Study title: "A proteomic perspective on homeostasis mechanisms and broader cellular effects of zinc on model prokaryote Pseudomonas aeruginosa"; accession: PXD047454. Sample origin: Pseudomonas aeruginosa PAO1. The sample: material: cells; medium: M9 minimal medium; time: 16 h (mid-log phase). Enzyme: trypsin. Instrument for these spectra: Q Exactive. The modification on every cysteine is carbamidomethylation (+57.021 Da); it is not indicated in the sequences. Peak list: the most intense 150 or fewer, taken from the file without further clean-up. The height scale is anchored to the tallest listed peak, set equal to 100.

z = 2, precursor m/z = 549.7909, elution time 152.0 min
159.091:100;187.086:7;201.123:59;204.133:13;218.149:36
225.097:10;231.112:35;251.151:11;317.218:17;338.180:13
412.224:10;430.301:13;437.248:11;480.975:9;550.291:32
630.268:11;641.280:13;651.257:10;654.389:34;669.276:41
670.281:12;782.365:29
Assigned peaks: y2 at 218.149 | y3 at 317.218 | y4 at 430.301 | y6 at 654.389 | b5 at 669.276 | b6 at 782.365 | y2-NH3 at 201.123 | y7-NH3++ at 412.224 | a2 at 231.112 | a5 at 641.280 | internal SH at 225.097 | internal HL at 251.151 | internal SHL at 338.180 | internal SHLV at 437.248 | imm W at 159.091 | b5 isotope at 670.281
Top hit: [Gln->pyro-Glu]-QFWSHLVAK
ID confidence: almost certain
Calculated mass: 1097.5658 Da
Backbone bonds with an ion: 4 of 8
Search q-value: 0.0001
Protein: Probable malate:quinone oxidoreductase 2 (mqo2, Q9HVF1)
Residues: 94-102
Taxon: Pseudomonas aeruginosa
Measured neutral mass: 1097.567 Da